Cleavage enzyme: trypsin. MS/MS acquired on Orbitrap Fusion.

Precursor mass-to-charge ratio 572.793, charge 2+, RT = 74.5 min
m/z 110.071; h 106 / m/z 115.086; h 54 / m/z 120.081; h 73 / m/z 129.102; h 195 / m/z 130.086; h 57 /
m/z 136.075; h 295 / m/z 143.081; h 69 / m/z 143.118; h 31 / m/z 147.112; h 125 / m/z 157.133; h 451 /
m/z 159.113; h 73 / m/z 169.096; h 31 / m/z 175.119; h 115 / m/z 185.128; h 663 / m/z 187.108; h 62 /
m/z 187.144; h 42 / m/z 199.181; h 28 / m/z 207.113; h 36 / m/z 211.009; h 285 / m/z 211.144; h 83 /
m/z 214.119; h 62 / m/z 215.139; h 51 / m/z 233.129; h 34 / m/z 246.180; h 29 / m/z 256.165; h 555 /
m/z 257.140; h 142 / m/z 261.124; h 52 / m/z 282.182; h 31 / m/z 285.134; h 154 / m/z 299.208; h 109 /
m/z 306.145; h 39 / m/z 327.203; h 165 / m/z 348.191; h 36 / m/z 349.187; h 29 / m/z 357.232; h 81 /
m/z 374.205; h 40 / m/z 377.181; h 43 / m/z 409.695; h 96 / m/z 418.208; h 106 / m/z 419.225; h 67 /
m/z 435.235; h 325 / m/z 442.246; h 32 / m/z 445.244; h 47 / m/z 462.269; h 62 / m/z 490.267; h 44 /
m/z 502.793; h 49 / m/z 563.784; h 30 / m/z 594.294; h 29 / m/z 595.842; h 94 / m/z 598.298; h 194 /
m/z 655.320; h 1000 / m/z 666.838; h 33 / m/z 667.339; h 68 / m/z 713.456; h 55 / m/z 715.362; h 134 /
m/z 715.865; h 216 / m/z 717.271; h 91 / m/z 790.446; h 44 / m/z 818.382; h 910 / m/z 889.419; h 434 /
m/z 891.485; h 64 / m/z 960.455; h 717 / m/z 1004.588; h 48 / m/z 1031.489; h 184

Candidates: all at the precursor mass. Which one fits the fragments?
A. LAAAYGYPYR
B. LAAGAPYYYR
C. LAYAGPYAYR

A fits best.

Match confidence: very high, 99%
Peak identities: y1 175.119, y3 435.235, y4 598.298, y5 655.320, y6 818.382, y6(2+) 409.695, y7 889.419, y8 960.455, y9 1031.489, b2 185.128, b3 256.165, b4 327.203, b5 490.267, y3-NH3 418.208, a2 157.133, a4 299.208, a5 462.269, prec-H2O(2+) 563.784, internal AA-CO 115.086, internal AA 143.081, internal AAA 214.119, internal YP-CO 233.129, internal YP 261.124, internal AAY 306.145, internal AAAY 377.181, imm Y 136.075